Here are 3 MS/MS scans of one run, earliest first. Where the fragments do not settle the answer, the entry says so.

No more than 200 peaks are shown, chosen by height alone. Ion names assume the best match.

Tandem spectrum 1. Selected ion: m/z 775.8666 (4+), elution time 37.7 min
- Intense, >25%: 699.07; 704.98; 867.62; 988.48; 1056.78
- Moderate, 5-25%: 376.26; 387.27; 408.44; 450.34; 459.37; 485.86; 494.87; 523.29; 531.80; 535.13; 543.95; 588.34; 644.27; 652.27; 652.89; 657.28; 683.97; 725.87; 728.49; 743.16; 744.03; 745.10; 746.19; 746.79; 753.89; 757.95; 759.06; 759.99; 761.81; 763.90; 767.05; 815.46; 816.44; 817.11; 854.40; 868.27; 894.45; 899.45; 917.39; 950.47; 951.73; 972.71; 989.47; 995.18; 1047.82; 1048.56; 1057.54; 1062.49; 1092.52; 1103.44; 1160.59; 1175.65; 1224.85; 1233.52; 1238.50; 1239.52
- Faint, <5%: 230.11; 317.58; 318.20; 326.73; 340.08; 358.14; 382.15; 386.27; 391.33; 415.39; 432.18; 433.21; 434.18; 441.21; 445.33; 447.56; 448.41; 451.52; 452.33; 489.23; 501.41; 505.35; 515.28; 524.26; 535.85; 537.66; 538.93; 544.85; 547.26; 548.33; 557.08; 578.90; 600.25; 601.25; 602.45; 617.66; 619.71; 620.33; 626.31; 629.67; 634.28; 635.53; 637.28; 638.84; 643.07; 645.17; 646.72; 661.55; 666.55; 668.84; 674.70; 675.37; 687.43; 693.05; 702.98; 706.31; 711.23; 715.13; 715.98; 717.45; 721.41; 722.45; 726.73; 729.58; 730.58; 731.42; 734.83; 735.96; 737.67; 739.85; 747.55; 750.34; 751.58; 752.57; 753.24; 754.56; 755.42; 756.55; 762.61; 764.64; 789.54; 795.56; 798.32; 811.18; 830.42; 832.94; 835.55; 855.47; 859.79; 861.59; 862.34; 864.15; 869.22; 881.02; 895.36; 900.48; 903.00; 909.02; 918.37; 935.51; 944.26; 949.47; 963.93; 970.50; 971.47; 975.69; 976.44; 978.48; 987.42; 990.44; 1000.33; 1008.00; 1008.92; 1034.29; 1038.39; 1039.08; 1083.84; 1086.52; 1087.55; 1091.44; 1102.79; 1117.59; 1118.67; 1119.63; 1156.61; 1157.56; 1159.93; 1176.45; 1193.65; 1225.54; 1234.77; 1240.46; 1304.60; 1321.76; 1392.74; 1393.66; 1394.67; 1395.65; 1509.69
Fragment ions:
- 376.26: y1
- 386.27: b2
- 515.28: b3
- 523.29: y2
- 524.26: y2 M+1
- 644.27: b4
- 645.17: b4 M+1
- 652.27: y3
- 683.97: y10(2+)
- 704.98: y17(3+)
- 728.49: y18(3+)
- 830.42: b6
- 867.62: b15(2+)
- 899.45: b7-18
- 900.48: b7-18 M+1
- 917.39: b7
- 918.37: b7 M+1
- 972.71: y15(2+)
- 988.48: b8
- 989.47: b8 M+1
- 1056.78: y17(2+)
- 1103.44: b20(2+)
- 1156.61: b10
- 1157.56: b10 M+1
Sequence: [TMT6plex]-GVEEEGSAPAGC[Carbamidomethyl]GFRPASSENEEM[Oxidation]K[TMT6plex] with an M+1 precursor
Certainty: very high
Other possibilities: none

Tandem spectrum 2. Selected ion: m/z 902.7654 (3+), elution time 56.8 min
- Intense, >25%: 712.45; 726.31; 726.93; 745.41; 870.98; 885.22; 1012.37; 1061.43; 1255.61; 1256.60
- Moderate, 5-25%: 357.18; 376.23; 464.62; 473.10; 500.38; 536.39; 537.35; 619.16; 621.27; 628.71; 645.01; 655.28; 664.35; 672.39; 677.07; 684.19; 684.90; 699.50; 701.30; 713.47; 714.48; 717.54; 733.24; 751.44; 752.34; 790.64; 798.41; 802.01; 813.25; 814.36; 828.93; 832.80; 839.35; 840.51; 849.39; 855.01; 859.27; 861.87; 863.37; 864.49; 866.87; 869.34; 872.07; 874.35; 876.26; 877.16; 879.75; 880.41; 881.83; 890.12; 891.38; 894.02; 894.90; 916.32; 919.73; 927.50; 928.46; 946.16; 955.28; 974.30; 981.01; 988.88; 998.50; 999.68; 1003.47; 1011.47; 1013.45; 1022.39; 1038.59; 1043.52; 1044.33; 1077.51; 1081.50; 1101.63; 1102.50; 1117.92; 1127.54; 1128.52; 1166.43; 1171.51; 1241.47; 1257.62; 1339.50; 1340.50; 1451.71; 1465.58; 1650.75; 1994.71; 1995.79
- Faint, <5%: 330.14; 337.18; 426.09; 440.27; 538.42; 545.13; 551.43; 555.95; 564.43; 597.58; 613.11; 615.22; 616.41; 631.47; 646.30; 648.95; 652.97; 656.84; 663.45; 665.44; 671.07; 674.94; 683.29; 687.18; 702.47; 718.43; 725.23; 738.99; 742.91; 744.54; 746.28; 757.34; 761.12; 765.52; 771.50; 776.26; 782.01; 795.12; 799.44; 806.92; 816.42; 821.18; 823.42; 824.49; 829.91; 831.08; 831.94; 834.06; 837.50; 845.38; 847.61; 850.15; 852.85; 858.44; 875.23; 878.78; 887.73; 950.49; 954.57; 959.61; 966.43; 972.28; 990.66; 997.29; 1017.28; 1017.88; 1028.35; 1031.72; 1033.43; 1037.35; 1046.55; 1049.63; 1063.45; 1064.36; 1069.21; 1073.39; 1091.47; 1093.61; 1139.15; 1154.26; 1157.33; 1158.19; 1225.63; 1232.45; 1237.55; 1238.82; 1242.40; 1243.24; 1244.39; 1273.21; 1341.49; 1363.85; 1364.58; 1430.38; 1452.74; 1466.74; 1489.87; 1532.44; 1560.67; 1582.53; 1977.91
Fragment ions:
- 376.23: y1 or y4(2+)
- 536.39: y2
- 621.27: y8(2+)
- 664.35: y3
- 665.44: y3 M+1
- 677.07: b10(2+)
- 699.50: b4
- 717.54: y10-18(2+)
- 726.31: y10(2+)
- 751.44: y4
- 752.34: y4 M+1
- 790.64: y11(2+)
- 798.41: b5
- 799.44: b5 M+1
- 861.87: b13-18(2+)
- 870.98: b13(2+)
- 927.50: b6
- 966.43: y6
- 998.50: b7
- 999.68: b7 M+1
- 1022.39: b16(2+)
- 1081.50: y7
- 1127.54: b8
- 1166.43: b18(2+)
- 1241.47: y8
- 1242.40: y8 M+1
- 1255.61: b9
- 1256.60: b9 M+1
- 1451.71: y10
- 1452.74: y10 M+1
Sequence: [TMT6plex]-NEPEVEAEQPLC[Carbamidomethyl]S[Formyl]SQSQC[Carbamidomethyl]K[TMT6plex]
Certainty: moderate
Other possibilities: [TMT6plex]-NEPEVEAEQPLC[Carbamidomethyl]SS[Formyl]QSQC[Carbamidomethyl]K[TMT6plex] - very low
The fragments leave the site open.

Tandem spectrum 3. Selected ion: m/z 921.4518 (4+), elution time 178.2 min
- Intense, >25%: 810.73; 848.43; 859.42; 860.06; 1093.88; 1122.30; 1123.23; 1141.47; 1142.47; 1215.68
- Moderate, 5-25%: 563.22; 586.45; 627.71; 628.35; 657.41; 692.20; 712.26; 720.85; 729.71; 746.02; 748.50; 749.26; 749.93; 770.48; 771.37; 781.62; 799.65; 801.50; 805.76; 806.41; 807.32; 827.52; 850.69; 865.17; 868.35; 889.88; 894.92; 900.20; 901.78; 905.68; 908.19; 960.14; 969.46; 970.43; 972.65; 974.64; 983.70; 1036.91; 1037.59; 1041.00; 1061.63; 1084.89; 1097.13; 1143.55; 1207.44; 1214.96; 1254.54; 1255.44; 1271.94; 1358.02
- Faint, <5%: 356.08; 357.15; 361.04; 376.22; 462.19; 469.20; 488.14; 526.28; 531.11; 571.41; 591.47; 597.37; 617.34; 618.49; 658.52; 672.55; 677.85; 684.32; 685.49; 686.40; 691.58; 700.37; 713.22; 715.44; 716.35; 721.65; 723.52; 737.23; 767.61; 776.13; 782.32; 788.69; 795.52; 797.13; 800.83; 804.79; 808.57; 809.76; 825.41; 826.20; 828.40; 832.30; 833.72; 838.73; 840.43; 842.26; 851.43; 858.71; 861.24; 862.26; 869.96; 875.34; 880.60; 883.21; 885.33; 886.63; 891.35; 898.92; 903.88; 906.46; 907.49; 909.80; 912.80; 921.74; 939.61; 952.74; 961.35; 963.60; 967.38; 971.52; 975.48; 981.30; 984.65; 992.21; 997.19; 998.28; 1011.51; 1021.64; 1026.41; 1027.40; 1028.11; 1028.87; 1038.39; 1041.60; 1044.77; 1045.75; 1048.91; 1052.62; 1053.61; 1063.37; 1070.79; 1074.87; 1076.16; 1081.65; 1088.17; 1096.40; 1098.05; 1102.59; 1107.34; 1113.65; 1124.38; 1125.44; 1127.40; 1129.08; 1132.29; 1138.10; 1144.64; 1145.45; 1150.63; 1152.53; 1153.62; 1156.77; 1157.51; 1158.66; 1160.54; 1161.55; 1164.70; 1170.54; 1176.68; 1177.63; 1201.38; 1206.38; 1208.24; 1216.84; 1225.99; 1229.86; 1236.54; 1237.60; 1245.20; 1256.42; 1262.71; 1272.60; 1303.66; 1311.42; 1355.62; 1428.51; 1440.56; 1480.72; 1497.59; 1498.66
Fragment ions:
- 462.19: y4
- 563.22: y5
- 586.45: b4
- 627.71: y11(2+)
- 657.41: b5
- 658.52: b5 M+1
- 720.85: y12(2+)
- 746.02: b13(2+)
- 770.48: b6
- 771.37: b6 M+1
- 781.62: b14(2+)
- 806.41: y7
- 807.32: y7 M+1
- 827.52: b7
- 828.40: b7 M+1
- 859.42: b15(2+)
- 969.46: y8
- 970.43: y8 M+1
- 972.65: b17(2+)
- 983.70: y17(2+)
- 1026.41: y9
- 1036.91: b18(2+)
- 1061.63: b9 or y18(2+)
- 1093.88: b19(2+)
- 1122.30: b20(2+)
- 1141.47: y10
- 1142.47: y10 M+1
- 1176.68: b10
- 1177.63: b10 M+1
- 1214.96: b21(2+)
- 1254.54: y11
- 1255.44: y11 M+1
- 1271.94: b22(2+)
- 1440.56: y12
- 1497.59: y13
- 1498.66: y13 M+1
Sequence: [TMT6plex]-GSLVALGFSDGQEARPEEIGWLN[Deamidated]GYNETTGER
Certainty: moderate
Other possibilities: [TMT6plex]-GSLVALGFSDGQEARPEEIGWLNGYN[Deamidated]ETTGER - very low
The fragments leave the site open.

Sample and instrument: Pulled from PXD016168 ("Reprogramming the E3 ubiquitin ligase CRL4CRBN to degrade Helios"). Sample: Homo sapiens. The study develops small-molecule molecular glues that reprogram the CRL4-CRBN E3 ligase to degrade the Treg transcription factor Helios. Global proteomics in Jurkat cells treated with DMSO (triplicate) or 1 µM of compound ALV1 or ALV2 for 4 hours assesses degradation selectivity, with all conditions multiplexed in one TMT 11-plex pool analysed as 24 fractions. Experimental condition: run type: fraction series; strain: Jurkat; material: cells; health: T-cell acute lymphoblastic leukemia cell line; time: 4 hours; tmt channels: vehicle (DMSO) x3, ALV1 1 µM, ALV2 1 µM; fraction: 2. Protease used: trypsin. Instrument: Orbitrap Fusion Lumos; fragmentation: CID. MS2 resolution: low (0.5 m/z tolerance).